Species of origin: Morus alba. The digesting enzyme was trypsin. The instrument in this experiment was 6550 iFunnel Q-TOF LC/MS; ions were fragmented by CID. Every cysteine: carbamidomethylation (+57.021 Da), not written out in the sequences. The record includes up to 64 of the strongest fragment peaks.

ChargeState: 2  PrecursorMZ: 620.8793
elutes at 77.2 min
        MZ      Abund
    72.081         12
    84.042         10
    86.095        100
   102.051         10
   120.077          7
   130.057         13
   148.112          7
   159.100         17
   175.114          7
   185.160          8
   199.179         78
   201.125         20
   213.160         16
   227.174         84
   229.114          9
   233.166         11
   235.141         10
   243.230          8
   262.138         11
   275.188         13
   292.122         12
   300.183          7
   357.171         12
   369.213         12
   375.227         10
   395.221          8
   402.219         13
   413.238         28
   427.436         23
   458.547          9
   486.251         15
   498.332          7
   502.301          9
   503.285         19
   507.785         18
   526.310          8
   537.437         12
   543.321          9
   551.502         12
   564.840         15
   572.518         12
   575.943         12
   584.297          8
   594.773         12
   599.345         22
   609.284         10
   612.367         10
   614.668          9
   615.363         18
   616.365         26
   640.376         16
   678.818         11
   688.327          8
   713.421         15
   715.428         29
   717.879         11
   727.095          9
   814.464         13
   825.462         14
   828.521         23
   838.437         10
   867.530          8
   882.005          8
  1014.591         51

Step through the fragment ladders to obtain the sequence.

Charge 2+ and m/z 620.8793 put the neutral mass of the precursor at 1239.744 Da.

The y ions, taken from the C-terminus, build up from water plus a proton (19.018):
y2 262.138: +243.120 = possibly D + K, or G + W, or R + S (order not shown)
y3 375.227: +113.089 = L/I
y4 503.285: +128.058 = Q
y5 616.365: +113.080 = L/I
y6 715.428: +99.063 = V
y7 828.521: +113.093 = L/I
y? 1014.591: +186.070 = possibly W, or A + D, or E + G (order not shown)
MH+ - last y ion: 226.16 = perhaps L/I + L/I

The b-ion series, read from the N-terminus, with a start of 1.007 (one proton):
b2 227.174: +226.167 = perhaps L/I + L/I
b? 413.238: +186.064 = possibly W, or A + D, or E + G (order not shown)

Combined: [226.167][186.064]LVLQL[243.120]. These steps give only the mass of each gap. Any L could be I.

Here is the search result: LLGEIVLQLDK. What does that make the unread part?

LL accounts for the 226.167 gap (calc. 226.168).
GE accounts for the 186.064 gap (calc. 186.064).
DK accounts for the 243.120 gap (calc. 243.122).
Peptide mass: 1239.744 Da (calculated).

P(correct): 99%
Marked peaks:
262.14 y(2)
375.23 y(3)
503.29 y(4)
616.37 y(5)
715.43 y(6)
828.52 y(7)
1014.59 y(9)
227.17 b(2)
413.24 b(4)
486.25 y(4)-NH3
599.35 y(5)-NH3
395.22 b(4)-H2O
199.18 a(2)
612.37 precursor-NH3++
213.16 IV internal
72.08 immonium V
86.10 immonium L/I